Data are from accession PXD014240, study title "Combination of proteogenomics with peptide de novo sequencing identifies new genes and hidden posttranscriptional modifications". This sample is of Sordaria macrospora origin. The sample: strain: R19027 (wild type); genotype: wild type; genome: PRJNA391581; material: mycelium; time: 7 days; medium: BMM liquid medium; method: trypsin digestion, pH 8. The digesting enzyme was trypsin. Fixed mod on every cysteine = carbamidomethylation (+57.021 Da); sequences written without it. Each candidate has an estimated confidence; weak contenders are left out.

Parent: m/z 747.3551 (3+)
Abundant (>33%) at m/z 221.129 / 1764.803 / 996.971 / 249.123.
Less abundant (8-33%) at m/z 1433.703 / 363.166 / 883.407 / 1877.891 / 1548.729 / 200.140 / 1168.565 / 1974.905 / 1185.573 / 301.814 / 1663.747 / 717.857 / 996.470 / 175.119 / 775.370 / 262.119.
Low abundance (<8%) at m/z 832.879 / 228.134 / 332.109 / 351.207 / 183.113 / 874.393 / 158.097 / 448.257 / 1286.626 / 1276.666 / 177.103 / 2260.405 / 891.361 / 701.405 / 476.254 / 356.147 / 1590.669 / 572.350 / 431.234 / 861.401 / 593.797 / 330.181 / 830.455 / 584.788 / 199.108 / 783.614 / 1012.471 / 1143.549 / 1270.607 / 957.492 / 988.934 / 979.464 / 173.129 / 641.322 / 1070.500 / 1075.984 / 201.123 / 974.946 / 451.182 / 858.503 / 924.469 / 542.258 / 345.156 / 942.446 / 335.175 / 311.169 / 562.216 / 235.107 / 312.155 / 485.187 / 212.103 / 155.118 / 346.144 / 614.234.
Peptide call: TFNITN(deam)DFTPEEEEQIRR
Assignment confidence: likely
Other contenders: none close
Annotated peaks: y1 (175.119), TP internal (199.108), NI-CO internal (200.140), a2 (221.129), NI internal (228.134), b2 (249.123), FN internal (262.119), TN(deam)D internal (332.109), a3 (335.175), b3-H2O (345.156), y5 2+ (351.207), PEE internal (356.147), b3 (363.166), a4 (448.257), b4 (476.254), PEEE internal (485.187), y9-NH3 2+ (584.788), PEEEE internal (614.234), y5 (701.405), y6 (830.455), y14-NH3 2+ (874.393), y16 2+ (996.470), y9-NH3 (1168.565), y10 (1286.626), y11 (1433.703), y12 (1548.729), y13 (1663.747), y14 (1764.803), y15 (1877.891), y16-NH3 (1974.905)